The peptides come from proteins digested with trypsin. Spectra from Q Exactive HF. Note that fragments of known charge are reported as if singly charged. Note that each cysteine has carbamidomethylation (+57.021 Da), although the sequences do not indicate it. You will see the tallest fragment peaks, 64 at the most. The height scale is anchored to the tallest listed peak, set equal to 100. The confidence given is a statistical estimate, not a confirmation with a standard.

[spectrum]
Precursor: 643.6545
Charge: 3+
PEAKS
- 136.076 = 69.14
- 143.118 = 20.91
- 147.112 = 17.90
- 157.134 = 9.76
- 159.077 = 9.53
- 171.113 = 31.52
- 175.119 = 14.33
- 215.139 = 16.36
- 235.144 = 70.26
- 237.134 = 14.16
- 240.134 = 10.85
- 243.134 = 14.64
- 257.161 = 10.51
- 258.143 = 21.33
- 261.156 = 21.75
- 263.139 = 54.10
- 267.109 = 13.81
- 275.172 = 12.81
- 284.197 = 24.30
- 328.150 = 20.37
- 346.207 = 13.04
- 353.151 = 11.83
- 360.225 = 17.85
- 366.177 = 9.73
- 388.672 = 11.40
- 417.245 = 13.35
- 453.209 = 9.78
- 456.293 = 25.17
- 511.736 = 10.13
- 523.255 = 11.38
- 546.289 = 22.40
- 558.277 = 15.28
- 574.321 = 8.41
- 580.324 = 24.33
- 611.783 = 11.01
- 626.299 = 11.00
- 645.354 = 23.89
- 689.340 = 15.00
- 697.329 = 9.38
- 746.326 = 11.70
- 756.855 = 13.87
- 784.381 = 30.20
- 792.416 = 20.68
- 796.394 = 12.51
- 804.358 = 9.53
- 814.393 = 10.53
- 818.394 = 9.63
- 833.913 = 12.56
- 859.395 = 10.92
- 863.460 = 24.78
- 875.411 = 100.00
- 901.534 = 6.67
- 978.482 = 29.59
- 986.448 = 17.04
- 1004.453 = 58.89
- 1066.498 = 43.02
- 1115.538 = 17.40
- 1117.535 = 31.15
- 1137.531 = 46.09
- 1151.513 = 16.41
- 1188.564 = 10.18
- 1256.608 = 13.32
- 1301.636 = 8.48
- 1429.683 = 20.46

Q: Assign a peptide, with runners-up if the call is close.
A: VYVHESVHDAFVEAAQK (secure)

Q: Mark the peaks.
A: Y immonium (136.076), y1 (147.112), a2 (235.144), internal VH (237.134), y2-H2O (257.161), y2-NH3 (258.143), b2 (263.139), internal HE (267.109), y2 (275.172), y3 (346.207), internal VHE (366.177), y4 (417.245), internal VHES (453.209), y14+++ (523.255), y5 (546.289), y10++ (558.277), y6 (645.354), b6-H2O (697.329), b13++ (756.855), y14++ (784.381), y7 (792.416), b7-H2O (796.394), b7 (814.393), y15++ (833.913), y8 (863.460), y9 (978.482), b9 (1066.498), y10 (1115.538), b10 (1137.531), y12 (1301.636)